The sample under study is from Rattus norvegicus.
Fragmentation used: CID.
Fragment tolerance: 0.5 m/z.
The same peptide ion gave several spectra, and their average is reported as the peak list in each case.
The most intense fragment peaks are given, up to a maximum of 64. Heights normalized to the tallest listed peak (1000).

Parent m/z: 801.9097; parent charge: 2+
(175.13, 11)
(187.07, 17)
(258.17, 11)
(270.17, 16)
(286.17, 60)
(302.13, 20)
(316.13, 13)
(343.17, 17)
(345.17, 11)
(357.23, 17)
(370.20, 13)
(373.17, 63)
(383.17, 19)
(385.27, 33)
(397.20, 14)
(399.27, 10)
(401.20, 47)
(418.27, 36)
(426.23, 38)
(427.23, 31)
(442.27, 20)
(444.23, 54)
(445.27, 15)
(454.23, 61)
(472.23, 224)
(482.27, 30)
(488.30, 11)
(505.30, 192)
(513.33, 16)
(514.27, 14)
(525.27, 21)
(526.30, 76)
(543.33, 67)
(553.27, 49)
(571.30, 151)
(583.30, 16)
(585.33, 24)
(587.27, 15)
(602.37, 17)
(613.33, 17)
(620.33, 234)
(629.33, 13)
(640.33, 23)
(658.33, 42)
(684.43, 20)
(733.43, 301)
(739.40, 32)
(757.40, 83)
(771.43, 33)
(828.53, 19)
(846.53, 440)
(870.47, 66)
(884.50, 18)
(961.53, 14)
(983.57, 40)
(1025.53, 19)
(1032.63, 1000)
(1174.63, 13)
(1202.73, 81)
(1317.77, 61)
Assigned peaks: 175.13 = y(1) +R; 418.27 = y(4) +GSV; 505.30 = y(5) +S; 620.33 = y(6) +D; 733.43 = y(7) +L; 846.53 = y(8) +L; 1032.63 = y(9) +W; 1202.73 = y(11) +AV; 1317.77 = y(12) +D; 286.17 = b(3) +VGE; 472.23 = b(5) +DA; 571.30 = b(6) +V; 757.40 = b(7) +W; 870.47 = b(8) +L; 983.57 = b(9) +L; 454.23 = b(5)-18; 553.27 = b(6)-18; 739.40 = b(7)-18; 373.17 = a(4); 444.23 = a(5); 543.33 = a(6)
Proposed sequence: VGEDAVWLLDSGSVR
Posterior probability: 99%
Lower-ranked matches: none
Modifications: none
Molecular formula: C70H111N19O24